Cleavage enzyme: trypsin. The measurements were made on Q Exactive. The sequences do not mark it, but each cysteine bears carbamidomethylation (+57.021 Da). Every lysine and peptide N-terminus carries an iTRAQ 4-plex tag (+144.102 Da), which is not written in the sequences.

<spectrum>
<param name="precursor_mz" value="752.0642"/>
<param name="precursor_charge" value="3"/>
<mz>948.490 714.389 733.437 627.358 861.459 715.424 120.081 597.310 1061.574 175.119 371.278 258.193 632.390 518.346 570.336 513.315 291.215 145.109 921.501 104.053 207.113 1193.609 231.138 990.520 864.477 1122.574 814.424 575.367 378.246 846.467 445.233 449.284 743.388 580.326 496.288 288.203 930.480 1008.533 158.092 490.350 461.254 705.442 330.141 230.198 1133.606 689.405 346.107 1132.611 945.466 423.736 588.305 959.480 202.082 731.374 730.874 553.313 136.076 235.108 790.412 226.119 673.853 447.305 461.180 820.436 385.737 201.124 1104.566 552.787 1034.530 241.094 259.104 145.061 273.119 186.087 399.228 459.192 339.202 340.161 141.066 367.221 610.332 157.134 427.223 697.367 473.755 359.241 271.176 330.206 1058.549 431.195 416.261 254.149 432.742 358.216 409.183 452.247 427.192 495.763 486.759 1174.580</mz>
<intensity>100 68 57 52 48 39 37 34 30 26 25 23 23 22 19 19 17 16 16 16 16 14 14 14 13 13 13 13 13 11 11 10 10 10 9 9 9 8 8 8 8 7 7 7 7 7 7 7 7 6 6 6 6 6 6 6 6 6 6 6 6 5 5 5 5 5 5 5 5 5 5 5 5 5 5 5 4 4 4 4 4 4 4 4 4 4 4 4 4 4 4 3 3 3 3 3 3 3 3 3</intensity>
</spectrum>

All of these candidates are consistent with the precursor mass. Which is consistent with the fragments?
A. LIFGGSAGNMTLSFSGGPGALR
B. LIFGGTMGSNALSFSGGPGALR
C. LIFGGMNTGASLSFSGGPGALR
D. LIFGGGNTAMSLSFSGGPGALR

Chosen: B (LIFGGTMGSNALSFSGGPGALR). Matched ions (b and y): 17 for A, 23 for B, 18 for C and 18 for D.

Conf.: secure
Marked peaks:
| m/z | ion |
|---|---|
| 948.490 | y10 |
| 714.389 | y8 |
| 733.437 | b6 |
| 627.358 | y7 |
| 861.459 | y9 |
| 715.424 | b6-H2O |
| 120.081 | Imm-F |
| 1061.574 | y11 |
| 175.119 | y1 |
| 371.278 | b2 |
| 258.193 | b1 |
| 632.390 | b5 |
| 518.346 | b3 |
| 570.336 | y6 |
| 513.315 | y5 |
| 145.109 | tag ion |
| 921.501 | b8 |
| 104.053 | Imm-M |
| 207.113 | int(SF-CO) |
| 1193.609 | b11 |
| 990.520 | b9-H2O |
| 864.477 | b7 |
| 1122.574 | b10 |
| 575.367 | b4 |
| 846.467 | b7-H2O |
| 496.288 | y5-NH3 |
| 288.203 | y2 |
| 930.480 | y10-H2O |
| 1008.533 | b9 |
| 158.092 | y1-NH3 |
| 490.350 | a3 |
| 705.442 | a6 |
| 330.141 | int(GSNA) |
| 230.198 | a1 |
| 1133.606 | y12+i |
| 1132.611 | y12 |
| 202.082 | int(SN) |
| 553.313 | y6-NH3 |
| 235.108 | int(SF) |
| 226.119 | int(PGA) |
| 201.124 | int(LS) |
| 1104.566 | b10-H2O |
| 241.094 | int(GSN-H2O) |
| 259.104 | int(GSN) |
| 145.061 | int(GS) |
| 273.119 | int(SNA) |
| 186.087 | int(NA) |
| 339.202 | int(PGAL) |
| 610.332 | y7-NH3 |
| 697.367 | y8-NH3 |
| 359.241 | y3 |
| 271.176 | y2-NH3 |
| 416.261 | y4 |